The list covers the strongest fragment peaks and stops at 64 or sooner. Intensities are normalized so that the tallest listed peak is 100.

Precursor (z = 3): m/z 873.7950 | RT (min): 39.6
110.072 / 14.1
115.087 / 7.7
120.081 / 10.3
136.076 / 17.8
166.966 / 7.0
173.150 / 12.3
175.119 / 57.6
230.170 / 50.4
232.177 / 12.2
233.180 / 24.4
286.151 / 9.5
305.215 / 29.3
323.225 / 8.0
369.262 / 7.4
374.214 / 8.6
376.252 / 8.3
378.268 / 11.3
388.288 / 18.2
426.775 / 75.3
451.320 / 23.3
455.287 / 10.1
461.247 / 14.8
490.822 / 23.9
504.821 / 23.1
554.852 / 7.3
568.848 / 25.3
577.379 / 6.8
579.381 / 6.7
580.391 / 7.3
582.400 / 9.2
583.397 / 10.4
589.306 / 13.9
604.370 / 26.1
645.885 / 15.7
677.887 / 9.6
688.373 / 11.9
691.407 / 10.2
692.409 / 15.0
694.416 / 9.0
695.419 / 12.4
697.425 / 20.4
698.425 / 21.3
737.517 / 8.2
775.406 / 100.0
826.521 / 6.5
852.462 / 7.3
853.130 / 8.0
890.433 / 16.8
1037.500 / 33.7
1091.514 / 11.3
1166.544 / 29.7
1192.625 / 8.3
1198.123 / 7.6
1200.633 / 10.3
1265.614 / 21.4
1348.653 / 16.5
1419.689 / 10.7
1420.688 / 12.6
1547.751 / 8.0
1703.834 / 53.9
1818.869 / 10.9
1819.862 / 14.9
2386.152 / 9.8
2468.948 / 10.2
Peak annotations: 120.081 immonium F, 175.119 y1, 286.151 y2-NH3, 305.215 intact tag, 369.262 b1^2, 374.214 y3, 426.775 b2^2, 455.287 b3^2, 461.247 y4, 504.821 b4^2, 568.848 b5^2, 589.306 y5, 604.370 b6^2, 677.887 b7^2, 688.373 y6, 737.517 b1, 775.406 y7, 852.462 parent-CH4SO^3, 890.433 y8, 1037.500 y9, 1166.544 y10, 1265.614 y11, 1348.653 y12-CH4SO, 1419.689 y13-CH4SO, 1420.688 y13-CH4SO M+1, 1547.751 y14-CH4SO, 1703.834 y16-CH4SO, 1818.869 y17-CH4SO, 1819.862 y17-CH4SO M+1
Interpretation: (+304.21)-K(+304.21)N(+0.98)GVQAM(+15.99)VEFDSVQSAQR (prob. 99%)
Modified residues: a TMTpro tag on the N-terminus, a TMTpro tag on K1, deamidation on N2 and oxidation on M7 | Molecular formula: C99[13C]14H185N27[15N]4O37S | Mass error: +0.5 ppm | Explained intensity: 59% | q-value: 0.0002 | Source protein: Heterogeneous nuclear ribonucleoprotein L (HNRNPL, P14866) | Organism: Homo sapiens | Neutral mass: 2618.363 Da | Residues whose order the peaks leave open: A16-Q17

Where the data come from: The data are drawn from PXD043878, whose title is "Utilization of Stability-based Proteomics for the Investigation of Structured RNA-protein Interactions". organism=Homo sapiens. The digesting enzyme was trypsin. Instrument: Orbitrap Exploris 480; fragmentation: HCD.